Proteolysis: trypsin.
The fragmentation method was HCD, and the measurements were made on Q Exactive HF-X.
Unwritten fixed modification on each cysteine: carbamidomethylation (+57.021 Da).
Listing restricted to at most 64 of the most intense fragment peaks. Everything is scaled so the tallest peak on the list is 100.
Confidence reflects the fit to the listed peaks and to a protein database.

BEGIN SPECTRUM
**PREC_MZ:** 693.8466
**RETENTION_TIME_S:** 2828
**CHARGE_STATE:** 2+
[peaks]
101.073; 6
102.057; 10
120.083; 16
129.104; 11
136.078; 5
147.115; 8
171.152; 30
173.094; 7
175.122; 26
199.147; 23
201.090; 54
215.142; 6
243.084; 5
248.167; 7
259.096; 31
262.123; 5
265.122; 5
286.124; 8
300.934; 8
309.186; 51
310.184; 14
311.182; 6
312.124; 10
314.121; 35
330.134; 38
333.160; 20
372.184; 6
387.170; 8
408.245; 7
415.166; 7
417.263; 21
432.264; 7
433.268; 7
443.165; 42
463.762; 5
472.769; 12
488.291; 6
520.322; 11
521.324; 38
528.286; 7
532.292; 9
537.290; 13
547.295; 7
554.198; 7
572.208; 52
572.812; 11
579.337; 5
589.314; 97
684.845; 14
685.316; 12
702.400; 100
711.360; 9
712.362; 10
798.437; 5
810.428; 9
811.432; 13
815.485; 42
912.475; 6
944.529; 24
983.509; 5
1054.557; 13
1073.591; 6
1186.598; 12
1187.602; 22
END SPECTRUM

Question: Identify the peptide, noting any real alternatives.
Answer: (pyro)-QMAEEILGDNKR - high

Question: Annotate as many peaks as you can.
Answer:
101.073 Q immonium
102.057 E immonium
173.094 AE-CO internal
175.122 y1
201.090 AE internal
243.084 b2
259.096 EE internal
286.124 a3
312.124 AEE-H2O internal
314.121 b3
330.134 AEE internal
372.184 EEI internal
408.245 y7²⁺
417.263 y3
443.165 b4
463.762 y8-H2O²⁺
472.769 y8²⁺
528.286 y9-H2O²⁺
532.292 y4
537.290 y9²⁺
554.198 b5-H2O
572.208 b5
572.812 y10²⁺
589.314 y5
684.845 precursor-H2O²⁺
702.400 y6
815.485 y7
944.529 y8

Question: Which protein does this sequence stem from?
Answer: UDP-N-acetylglucosamine 2-epimerase (non-hydrolyzing) (mnaA, A0A2X0PVK8, Brochothrix thermosphacta), residues 271 to 282; number of other genes with the same peptide: 1.

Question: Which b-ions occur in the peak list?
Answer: b2, b3, b4 and b5.

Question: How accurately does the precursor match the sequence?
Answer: Expected m/z 693.8377; deviation +12.8 ppm.

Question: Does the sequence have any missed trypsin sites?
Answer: Yes: after K11 (1 in all).